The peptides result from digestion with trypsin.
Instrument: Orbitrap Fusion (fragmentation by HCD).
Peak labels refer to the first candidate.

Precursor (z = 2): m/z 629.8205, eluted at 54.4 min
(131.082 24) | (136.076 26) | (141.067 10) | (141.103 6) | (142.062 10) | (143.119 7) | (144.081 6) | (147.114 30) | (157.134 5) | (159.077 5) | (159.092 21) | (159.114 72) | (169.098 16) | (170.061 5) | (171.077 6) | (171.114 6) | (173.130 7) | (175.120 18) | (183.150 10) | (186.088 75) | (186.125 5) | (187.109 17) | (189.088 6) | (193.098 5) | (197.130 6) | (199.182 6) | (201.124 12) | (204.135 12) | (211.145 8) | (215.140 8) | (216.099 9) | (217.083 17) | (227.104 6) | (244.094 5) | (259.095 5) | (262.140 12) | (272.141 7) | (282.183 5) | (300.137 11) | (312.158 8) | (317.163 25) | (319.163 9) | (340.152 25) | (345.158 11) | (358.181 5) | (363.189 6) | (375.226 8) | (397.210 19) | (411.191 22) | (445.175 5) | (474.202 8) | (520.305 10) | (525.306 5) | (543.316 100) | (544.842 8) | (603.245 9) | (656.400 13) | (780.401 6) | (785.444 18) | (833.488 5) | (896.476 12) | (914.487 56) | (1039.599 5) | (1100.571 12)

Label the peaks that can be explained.
* 147.114 = y1 +K
* 262.140 = y2 +D
* 375.226 = y3 +L
* 543.316 = y5 +PA
* 656.400 = y6 +I
* 785.444 = y7 +E
* 914.487 = y8 +E
* 1100.571 = y9 +W
* 159.077 = b1 +(+57.02)-T
* 345.158 = b2 +W
* 474.202 = b3 +E
* 603.245 = b4 +E
* 525.306 = y5-H2O
* 896.476 = y8-H2O
* 131.082 = a1
* 317.163 = a2
* 282.183 = int IPA
* 397.210 = int PALD
* 445.175 = int WEE
* 159.092 = W immonium

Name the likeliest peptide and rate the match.
(+57.02)-TWEEIPALDK
Reliability: fairly high

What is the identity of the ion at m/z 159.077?
It is b1 at m/z 159.077: the first residue (T), charge 1+.

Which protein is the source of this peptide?
Maltose/maltodextrin-binding periplasmic protein (malE, P0AEX9, Escherichia coli), residues 154 to 163.